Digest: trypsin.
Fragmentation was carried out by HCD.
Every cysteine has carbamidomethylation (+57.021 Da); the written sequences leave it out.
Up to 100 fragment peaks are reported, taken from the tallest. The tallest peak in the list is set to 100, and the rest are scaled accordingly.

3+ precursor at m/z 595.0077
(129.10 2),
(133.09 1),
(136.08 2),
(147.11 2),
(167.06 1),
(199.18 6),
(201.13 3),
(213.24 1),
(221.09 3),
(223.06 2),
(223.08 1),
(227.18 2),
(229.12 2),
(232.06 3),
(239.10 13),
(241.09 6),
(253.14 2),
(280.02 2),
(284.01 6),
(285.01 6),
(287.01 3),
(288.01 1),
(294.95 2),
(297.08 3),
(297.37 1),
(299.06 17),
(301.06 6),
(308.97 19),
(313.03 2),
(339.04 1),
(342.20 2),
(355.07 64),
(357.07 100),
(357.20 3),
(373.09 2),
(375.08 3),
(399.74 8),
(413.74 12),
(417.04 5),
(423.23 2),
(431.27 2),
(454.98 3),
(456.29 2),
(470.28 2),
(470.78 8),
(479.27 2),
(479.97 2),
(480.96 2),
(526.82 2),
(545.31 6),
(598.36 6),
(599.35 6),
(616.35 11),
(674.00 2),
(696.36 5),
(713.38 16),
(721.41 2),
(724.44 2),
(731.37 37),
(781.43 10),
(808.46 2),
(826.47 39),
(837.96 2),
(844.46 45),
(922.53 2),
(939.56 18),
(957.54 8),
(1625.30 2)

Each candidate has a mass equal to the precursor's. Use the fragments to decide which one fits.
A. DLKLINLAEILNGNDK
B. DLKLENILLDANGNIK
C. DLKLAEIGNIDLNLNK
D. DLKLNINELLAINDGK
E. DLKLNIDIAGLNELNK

The answer is DLKLENILLDANGNIK, option B.

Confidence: 95%
Annotated peaks: 147.11 -> y1+; 431.27 -> y4+; 545.31 -> y5+; 616.35 -> y6+; 731.37 -> y7+; 844.46 -> y8+; 957.54 -> y9+; 479.27 -> y9++; 229.12 -> b2+; 599.35 -> b5+; 713.38 -> b6+; 357.20 -> b6++; 826.47 -> b7+; 413.74 -> b7++; 939.56 -> b8+; 470.28 -> b8++; 526.82 -> b9++; 129.10 -> y1-H2O+; 696.36 -> b6-NH3+; 808.46 -> b7-H2O+; 922.53 -> b8-NH3+; 201.13 -> a2+; 342.20 -> int. LLD